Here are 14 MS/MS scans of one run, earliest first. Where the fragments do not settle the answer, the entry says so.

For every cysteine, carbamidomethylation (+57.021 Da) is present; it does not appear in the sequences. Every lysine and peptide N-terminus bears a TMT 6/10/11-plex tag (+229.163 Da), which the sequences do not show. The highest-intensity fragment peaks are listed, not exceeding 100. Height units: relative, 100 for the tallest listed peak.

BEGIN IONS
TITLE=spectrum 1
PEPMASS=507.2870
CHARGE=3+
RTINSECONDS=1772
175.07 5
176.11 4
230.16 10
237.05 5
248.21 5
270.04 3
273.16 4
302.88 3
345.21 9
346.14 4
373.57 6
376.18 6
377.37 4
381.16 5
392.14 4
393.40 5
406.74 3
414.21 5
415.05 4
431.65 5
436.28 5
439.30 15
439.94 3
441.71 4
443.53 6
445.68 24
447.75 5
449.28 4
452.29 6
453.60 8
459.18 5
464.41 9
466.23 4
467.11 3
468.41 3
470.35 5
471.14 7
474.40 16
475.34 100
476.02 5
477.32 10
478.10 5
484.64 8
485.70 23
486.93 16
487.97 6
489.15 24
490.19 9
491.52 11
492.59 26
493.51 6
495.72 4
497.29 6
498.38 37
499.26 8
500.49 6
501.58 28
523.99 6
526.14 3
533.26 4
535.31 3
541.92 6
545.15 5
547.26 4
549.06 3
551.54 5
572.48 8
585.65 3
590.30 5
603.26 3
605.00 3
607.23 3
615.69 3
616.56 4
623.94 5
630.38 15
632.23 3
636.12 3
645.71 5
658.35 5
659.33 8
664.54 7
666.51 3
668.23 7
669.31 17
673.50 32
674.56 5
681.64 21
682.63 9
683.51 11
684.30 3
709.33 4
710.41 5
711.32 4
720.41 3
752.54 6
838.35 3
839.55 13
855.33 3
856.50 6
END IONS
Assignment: unassigned

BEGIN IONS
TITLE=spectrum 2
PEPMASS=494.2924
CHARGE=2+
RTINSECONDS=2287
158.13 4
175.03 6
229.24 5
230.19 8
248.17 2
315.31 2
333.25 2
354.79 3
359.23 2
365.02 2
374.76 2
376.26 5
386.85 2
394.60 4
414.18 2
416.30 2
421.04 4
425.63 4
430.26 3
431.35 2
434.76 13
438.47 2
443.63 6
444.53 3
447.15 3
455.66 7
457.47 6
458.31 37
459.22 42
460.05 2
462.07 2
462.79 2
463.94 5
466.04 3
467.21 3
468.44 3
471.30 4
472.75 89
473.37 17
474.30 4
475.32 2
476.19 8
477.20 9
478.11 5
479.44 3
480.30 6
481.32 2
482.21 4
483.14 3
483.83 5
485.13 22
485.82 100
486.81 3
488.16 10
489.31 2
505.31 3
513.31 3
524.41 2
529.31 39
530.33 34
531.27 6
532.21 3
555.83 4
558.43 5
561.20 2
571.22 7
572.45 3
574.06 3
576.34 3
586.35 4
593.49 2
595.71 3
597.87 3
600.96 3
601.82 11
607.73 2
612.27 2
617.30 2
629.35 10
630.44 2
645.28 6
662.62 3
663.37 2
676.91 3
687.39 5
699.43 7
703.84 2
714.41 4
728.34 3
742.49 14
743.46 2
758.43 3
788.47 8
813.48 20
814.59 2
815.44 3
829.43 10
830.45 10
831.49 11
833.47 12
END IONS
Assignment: AIDGLNR - 25%; or EVAVANR - 20%; or LDGAINR - 15%; or none of these - 40%
Fragment ions (best match):
158.13 y1-17
175.03 y1
230.19 y4^2+
414.18 b2
459.22 y4
460.05 y4 M+1
485.13 precursor-18^2+
529.31 b3
586.35 b4
687.39 y6
699.43 b5
813.48 b6
814.59 b6 M+1

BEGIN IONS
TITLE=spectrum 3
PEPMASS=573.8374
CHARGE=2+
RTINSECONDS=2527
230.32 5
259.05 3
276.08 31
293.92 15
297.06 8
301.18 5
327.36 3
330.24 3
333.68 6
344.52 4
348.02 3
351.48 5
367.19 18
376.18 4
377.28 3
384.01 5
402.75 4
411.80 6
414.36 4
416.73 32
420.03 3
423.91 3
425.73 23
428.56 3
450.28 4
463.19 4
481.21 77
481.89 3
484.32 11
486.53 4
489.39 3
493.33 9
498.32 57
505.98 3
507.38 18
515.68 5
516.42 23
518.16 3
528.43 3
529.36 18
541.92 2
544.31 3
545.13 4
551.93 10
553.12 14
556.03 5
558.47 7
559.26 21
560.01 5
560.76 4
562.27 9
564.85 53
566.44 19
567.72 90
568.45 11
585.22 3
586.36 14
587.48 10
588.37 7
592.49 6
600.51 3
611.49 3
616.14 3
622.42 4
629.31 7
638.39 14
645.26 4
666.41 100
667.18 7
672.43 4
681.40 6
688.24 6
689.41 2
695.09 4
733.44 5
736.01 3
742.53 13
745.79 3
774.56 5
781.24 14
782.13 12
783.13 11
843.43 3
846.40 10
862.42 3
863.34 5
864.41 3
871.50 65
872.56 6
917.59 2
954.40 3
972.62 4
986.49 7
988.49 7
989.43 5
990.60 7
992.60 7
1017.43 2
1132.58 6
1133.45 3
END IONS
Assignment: AINTLETR - 65%; or none of these - 35%
Fragment ions:
276.08 y2
301.18 b1
367.19 y6^2+
414.36 b2
528.43 b3
564.85 precursor-18^2+
629.31 b4
733.44 y6
742.53 b5
846.40 y7
871.50 b6
872.56 b6 M+1
972.62 b7

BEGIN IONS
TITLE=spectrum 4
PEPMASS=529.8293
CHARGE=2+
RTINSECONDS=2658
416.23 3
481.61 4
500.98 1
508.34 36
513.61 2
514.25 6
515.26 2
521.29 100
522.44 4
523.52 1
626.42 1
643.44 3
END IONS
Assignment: QSVVQIR - 45%; or none of these - 55%
Fragment ions:
416.23 y3
521.29 precursor-18^2+
643.44 b4

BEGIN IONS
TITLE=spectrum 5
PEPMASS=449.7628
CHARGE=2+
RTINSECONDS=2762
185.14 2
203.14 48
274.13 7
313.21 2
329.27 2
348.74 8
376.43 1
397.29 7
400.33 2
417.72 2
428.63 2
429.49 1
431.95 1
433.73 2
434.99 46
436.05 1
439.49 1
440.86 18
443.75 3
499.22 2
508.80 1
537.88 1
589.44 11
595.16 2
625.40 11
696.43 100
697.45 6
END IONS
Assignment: GLPQAPS - 65%; or none of these - 35%
Fragment ions:
203.14 y2
274.13 y3
400.33 b2
440.86 precursor-18^2+
499.22 y5
625.40 b4
696.43 b5
697.45 b5 M+1

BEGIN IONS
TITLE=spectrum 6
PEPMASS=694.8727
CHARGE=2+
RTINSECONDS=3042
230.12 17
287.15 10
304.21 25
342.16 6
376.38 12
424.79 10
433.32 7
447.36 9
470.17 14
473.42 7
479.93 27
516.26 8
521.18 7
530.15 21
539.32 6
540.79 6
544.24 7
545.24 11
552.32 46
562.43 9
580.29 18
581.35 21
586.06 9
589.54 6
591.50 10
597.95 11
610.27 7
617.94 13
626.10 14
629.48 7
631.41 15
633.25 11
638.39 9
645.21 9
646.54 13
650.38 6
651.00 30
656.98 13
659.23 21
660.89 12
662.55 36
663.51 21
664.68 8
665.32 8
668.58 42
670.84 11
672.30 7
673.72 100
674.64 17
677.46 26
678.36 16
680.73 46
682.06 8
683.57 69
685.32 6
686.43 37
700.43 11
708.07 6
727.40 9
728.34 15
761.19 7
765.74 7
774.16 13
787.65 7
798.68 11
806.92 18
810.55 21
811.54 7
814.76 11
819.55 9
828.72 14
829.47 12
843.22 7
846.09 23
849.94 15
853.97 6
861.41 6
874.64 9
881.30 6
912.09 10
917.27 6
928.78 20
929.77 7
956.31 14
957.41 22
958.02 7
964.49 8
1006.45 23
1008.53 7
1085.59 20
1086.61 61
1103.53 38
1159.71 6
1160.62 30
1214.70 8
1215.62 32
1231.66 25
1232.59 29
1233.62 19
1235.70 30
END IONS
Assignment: GPPVFTQEER - 75%; or none of these - 25%
Fragment ions:
287.15 b1
304.21 y2
433.32 y3
544.24 y4-17
562.43 b4-18
580.29 b4
662.55 y5
727.40 b5
810.55 b6-18
811.54 b6-18 M+1
1085.59 b8
1214.70 b9

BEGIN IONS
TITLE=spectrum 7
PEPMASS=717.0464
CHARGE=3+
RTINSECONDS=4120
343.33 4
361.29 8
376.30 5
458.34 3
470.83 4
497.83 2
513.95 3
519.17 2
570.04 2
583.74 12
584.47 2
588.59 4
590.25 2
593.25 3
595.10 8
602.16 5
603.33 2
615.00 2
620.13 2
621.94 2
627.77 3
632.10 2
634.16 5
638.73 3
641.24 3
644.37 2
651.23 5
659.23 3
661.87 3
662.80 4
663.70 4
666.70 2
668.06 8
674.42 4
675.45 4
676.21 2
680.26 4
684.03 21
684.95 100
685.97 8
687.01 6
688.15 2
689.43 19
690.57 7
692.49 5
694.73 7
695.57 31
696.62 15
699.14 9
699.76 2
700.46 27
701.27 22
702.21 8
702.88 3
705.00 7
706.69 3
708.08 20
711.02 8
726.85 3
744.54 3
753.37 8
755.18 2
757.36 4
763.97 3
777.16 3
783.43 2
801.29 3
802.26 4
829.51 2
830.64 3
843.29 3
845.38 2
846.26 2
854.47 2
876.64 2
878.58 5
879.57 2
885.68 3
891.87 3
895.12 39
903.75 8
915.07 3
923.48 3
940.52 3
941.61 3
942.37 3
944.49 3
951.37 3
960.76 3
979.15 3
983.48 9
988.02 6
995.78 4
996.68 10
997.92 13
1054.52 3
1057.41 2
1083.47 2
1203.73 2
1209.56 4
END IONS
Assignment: LSCPPRPEPELPADVSR - 98%
Theoretical neutral mass: 2148.1200 Da; Species: Homo sapiens
Fragment ions:
361.29 y3
583.74 b8^2+
590.25 b3
644.37 y6
711.02 precursor-18^3+
753.37 b11^2+
757.36 y7
895.12 b14^2+
940.52 b6
983.48 y9
1209.56 y11

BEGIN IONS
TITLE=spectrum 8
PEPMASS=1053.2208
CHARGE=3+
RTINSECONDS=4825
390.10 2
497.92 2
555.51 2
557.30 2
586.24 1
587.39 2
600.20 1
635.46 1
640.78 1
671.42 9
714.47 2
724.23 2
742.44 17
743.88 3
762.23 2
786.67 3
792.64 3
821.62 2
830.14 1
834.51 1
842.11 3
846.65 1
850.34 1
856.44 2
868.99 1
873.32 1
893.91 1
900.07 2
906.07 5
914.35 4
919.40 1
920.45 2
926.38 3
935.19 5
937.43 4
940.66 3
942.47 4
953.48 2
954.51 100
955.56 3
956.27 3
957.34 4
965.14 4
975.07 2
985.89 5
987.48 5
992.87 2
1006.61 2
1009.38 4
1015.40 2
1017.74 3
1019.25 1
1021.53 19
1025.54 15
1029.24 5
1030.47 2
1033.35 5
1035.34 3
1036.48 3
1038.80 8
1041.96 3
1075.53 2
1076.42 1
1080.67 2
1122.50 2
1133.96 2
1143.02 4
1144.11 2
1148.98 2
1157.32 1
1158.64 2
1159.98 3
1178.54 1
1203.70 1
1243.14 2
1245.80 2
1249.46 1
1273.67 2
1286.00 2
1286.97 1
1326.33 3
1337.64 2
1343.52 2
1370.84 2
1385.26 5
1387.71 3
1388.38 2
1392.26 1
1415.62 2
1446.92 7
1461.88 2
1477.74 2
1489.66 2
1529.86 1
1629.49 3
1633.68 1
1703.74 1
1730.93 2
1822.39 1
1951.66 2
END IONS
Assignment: none found

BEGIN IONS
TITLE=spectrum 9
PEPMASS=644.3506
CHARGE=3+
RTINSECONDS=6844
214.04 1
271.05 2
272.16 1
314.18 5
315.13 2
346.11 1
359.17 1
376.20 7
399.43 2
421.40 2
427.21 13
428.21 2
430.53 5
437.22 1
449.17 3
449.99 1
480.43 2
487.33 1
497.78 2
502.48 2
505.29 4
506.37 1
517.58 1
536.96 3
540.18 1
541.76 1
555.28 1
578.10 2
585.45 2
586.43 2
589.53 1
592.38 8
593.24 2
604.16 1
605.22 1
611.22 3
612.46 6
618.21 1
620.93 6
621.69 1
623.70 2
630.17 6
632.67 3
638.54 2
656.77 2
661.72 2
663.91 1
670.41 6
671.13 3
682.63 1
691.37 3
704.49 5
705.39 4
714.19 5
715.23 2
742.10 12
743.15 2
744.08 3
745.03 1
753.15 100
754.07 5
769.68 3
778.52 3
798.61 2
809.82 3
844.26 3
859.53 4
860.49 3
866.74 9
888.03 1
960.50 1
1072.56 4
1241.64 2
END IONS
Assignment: EATTAGVGRLEEEALR - 30%; or none of these - 70%
Fragment ions: none

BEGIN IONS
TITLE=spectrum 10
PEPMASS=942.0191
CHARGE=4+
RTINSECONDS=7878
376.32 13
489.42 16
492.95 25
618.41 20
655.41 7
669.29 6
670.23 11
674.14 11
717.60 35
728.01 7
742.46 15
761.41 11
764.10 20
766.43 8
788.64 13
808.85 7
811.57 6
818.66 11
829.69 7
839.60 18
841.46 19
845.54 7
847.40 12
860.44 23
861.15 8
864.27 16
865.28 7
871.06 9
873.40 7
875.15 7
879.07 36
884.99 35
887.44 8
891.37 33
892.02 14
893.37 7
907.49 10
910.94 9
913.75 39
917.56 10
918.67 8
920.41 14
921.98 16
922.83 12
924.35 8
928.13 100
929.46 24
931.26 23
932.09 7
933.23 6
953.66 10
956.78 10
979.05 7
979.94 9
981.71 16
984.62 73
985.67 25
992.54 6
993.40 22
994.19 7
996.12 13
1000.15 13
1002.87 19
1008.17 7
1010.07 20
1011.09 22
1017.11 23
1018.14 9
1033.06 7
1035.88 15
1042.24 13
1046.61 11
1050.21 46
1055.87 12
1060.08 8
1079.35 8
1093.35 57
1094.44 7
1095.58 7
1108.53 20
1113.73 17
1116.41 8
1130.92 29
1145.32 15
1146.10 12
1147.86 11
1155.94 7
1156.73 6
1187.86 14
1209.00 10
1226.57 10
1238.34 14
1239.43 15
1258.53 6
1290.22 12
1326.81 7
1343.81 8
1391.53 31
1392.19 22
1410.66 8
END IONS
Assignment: no confident match

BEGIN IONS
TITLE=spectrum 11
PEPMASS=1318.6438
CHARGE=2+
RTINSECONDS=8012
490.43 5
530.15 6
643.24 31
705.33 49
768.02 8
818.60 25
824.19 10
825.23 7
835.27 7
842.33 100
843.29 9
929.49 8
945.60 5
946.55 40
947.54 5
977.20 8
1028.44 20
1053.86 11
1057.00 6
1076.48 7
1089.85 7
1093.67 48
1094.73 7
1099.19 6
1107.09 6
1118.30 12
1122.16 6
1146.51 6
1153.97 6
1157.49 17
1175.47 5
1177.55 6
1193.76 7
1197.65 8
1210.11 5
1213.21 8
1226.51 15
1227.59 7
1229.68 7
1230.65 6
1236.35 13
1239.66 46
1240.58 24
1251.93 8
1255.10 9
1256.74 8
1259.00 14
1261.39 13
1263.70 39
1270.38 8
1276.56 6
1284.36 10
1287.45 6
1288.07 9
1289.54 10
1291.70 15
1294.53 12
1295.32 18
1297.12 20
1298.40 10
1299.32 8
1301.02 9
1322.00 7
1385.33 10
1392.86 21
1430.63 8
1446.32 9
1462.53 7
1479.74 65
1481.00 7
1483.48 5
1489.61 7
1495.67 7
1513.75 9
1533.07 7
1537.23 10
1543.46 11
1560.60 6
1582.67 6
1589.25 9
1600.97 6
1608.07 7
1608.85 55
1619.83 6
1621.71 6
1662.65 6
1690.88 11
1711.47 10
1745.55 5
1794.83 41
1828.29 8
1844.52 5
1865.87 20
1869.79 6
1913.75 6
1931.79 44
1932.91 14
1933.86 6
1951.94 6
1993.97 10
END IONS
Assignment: no reliable match

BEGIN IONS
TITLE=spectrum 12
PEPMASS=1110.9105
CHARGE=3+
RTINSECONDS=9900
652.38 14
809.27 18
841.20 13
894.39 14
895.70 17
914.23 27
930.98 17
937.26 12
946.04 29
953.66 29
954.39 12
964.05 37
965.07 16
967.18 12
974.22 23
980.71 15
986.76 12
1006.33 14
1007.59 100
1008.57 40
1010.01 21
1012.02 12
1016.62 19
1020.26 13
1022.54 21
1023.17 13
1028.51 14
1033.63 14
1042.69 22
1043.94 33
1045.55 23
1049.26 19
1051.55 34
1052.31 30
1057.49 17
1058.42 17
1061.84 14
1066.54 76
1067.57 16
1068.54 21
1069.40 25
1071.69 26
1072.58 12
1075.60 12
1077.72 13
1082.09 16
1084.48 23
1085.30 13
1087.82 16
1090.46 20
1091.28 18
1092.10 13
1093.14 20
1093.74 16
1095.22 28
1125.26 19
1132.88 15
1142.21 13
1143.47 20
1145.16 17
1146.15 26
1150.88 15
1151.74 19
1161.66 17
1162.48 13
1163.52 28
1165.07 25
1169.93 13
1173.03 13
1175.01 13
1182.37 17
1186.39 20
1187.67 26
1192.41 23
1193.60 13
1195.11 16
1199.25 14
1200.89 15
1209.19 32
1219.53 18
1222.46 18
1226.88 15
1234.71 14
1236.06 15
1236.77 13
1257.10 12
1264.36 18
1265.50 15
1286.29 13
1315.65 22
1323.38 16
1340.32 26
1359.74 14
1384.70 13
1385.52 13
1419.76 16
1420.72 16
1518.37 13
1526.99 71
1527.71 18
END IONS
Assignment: unidentified

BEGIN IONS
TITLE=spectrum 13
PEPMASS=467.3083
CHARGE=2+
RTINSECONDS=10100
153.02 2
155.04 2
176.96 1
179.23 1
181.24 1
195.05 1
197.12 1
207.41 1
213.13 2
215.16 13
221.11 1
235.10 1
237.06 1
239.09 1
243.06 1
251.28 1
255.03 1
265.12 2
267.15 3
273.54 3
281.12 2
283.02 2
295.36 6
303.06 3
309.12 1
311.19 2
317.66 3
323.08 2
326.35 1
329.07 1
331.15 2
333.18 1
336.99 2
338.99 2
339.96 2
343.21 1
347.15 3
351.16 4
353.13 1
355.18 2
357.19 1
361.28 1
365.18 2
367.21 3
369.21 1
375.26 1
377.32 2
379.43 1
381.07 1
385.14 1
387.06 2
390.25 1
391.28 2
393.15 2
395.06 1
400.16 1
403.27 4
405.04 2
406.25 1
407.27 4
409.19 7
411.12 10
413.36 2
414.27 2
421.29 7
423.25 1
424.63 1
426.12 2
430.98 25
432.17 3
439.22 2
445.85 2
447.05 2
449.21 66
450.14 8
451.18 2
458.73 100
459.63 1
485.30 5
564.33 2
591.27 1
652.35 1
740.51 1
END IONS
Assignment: unassigned

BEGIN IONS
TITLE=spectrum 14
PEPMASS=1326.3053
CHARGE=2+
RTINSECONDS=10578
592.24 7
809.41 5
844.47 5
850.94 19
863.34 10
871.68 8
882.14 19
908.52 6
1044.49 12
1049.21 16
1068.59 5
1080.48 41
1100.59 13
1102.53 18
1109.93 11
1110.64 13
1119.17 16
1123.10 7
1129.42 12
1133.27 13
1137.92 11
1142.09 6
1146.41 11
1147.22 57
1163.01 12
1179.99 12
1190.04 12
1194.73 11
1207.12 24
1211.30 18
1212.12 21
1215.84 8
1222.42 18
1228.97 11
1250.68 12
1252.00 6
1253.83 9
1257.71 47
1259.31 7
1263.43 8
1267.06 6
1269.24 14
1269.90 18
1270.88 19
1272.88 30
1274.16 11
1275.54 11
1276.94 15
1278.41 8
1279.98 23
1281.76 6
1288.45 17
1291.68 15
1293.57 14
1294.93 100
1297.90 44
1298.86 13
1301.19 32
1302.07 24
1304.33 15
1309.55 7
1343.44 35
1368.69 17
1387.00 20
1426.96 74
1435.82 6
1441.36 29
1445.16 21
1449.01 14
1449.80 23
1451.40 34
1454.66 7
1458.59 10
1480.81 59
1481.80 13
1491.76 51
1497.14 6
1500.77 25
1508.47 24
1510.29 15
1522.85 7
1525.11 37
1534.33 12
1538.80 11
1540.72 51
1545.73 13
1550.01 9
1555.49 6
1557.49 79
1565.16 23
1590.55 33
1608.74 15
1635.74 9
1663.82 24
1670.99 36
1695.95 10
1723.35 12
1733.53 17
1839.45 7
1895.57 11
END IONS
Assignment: unidentified

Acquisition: Species: Homo sapiens. Experimental condition: fraction: 18. Proteolysis was carried out with trypsin. Precursors were fragmented using CID; instrument: Orbitrap Fusion Lumos. Fragment tolerance: 0.5 m/z.